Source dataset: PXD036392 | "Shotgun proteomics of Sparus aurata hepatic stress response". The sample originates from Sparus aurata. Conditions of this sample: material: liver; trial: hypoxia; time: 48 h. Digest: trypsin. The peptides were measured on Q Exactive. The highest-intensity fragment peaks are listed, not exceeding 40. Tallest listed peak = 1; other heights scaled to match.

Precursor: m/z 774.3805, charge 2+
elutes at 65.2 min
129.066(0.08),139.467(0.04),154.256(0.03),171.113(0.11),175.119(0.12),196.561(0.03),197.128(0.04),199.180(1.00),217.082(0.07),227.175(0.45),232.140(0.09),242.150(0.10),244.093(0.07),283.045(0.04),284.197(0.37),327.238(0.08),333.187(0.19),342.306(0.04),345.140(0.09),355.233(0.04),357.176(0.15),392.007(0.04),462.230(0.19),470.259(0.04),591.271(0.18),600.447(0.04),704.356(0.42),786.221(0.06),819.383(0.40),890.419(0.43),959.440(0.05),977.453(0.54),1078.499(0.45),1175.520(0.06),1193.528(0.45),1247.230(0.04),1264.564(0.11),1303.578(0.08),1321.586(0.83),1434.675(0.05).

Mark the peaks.
175.119 is y1 +R, 232.140 is y2 +G, 333.187 is y3 +T, 462.230 is y4 +E, 591.271 is y5 +E, 704.356 is y6 +L, 819.383 is y7 +D, 890.419 is y8 +A, 977.453 is y9 +S, 1078.499 is y10 +T, 1193.528 is y11 +D, 1264.564 is y12 +A, 1321.586 is y13 +G, 1434.675 is y14 +L, 227.175 is b2 +IL, 284.197 is b3 +G, 355.233 is b4 +A, 470.259 is b5 +D, 959.440 is y9-H2O, 1175.520 is y11-H2O, 1303.578 is y13-H2O, 199.180 is a2, 327.238 is a4, 129.066 is int(GA), 171.113 is int(LG), 217.082 is int(DT), 242.150 is int(LGA), 244.093 is int(GAD), 345.140 is int(GADT), 357.176 is int(LGAD)

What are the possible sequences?
ILGADTSADLEETGR, confident

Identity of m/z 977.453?
m/z 977.453 is y9: the last 9 residues (SADLEETGR), charge 1+.